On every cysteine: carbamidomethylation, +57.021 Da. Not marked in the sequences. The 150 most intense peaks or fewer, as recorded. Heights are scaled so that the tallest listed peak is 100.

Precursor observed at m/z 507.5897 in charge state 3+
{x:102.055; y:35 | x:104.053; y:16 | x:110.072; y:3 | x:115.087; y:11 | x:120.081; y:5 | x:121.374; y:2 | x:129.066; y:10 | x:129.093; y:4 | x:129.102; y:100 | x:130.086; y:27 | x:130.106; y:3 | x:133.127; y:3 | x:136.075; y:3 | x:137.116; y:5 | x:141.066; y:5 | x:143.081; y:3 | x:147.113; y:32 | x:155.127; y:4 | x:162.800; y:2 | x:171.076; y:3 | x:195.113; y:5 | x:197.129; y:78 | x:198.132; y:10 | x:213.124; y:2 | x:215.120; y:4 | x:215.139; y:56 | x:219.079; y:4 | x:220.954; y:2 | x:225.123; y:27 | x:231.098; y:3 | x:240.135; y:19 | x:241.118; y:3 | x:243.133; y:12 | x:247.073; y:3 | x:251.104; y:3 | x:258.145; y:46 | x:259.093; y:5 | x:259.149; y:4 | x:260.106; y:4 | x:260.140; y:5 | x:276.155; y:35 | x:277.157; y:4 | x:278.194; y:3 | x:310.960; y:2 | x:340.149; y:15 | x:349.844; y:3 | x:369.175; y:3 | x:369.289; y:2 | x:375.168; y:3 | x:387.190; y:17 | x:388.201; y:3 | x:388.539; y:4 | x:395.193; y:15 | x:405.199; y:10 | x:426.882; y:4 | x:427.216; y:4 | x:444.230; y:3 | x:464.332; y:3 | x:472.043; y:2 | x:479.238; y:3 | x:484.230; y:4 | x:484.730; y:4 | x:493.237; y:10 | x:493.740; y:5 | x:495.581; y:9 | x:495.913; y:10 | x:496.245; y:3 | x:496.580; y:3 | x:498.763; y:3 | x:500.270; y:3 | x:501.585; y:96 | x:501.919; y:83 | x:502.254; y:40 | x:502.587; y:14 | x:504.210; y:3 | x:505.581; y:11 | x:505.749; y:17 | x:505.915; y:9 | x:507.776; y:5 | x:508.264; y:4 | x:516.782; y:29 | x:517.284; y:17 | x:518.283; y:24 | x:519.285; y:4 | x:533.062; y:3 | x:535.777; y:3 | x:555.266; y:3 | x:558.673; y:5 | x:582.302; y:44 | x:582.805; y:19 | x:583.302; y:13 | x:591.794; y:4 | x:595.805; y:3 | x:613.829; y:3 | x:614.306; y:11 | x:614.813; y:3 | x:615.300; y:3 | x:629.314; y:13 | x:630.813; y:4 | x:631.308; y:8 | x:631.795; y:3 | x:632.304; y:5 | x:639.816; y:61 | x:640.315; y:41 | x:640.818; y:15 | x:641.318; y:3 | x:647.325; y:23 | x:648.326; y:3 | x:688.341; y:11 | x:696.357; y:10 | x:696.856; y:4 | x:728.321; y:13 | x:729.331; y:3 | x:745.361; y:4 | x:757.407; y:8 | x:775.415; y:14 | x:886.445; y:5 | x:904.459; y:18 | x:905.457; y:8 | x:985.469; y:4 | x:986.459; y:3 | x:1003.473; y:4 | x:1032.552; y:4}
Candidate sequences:
* ELDMKEKELEEK | 0.99
PTMs: none | Calculated monoisotopic mass: 1519.7440 Da | Explained intensity: 76% | Backbone bonds with an ion: 11 of 11 | Protein: Structural maintenance of chromosomes protein 6 (SMC6, Q96SB8) | Position in protein: 835-846 | Organism: Homo sapiens | Measured neutral mass: 1519.747 Da | Residues the ladder does not order: none
What each peak is: 147.113 y1 +K, 276.155 y2 +E, 405.199 y3 +E, 518.283 y4 +L, 647.325 y5 +E, 775.415 y6 +K, 904.459 y7 +E, 1032.552 y8 +K, 516.782 y8(2+), 582.302 y9(2+) +M, 388.539 y9(3+), 639.816 y10(2+) +D, 426.882 y10(3+), 696.357 y11(2+) +L, 243.133 b2 +EL, 1003.473 b8, 129.102 y1-H2O, 130.086 y1-NH3, 258.145 y2-H2O, 387.190 y3-H2O, 500.270 y4-H2O, 629.314 y5-H2O, 757.407 y6-H2O, 886.445 y7-H2O, 630.813 y10-H2O(2+), 631.308 y10-NH3(2+), 225.123 b2-H2O, 340.149 b3-H2O, 728.321 b6-H2O, 985.469 b8-H2O, 986.459 b8-NH3, 493.237 b8-H2O(2+), 614.306 b10-H2O(2+), 102.055 a1, 215.139 a2, 501.585 p-H2O(3+), 219.079 int DM-CO, 231.098 int EE-CO, 247.073 int DM, 259.093 int EE, 375.168 int DMK, 504.210 int DMKE, 104.053 imm M, 130.106 y1-H2O+i, 259.149 y2-H2O+i, 277.157 y2+i, 427.216 y10(3+)+i, 493.740 b8-H2O(2+)+i, 501.919 p-H2O(3+)+i, 502.254 p-H2O(3+)+2i, 502.587 p-H2O(3+)+3i, 517.284 y8(2+)+i, 519.285 y4+i, 582.805 y9(2+)+i, 583.302 y9(2+)+2i, 614.813 b10-H2O(2+)+i, 640.315 y10(2+)+i, 640.818 y10(2+)+2i, 641.318 y10(2+)+3i, 648.326 y5+i, 696.856 y11(2+)+i, 729.331 b6-H2O+i, 905.457 y7+i

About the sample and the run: The sample is from Homo sapiens. The sample: extract: whole proteome; method: triplex SILAC (light/medium/heavy), basic reversed-phase fractionation, Q Exactive; silac mix: light DMSO, medium lenalidomide 1 uM, heavy lenalidomide 10 uM; fraction: 05. Protease: trypsin. How were the ions fragmented? By HCD.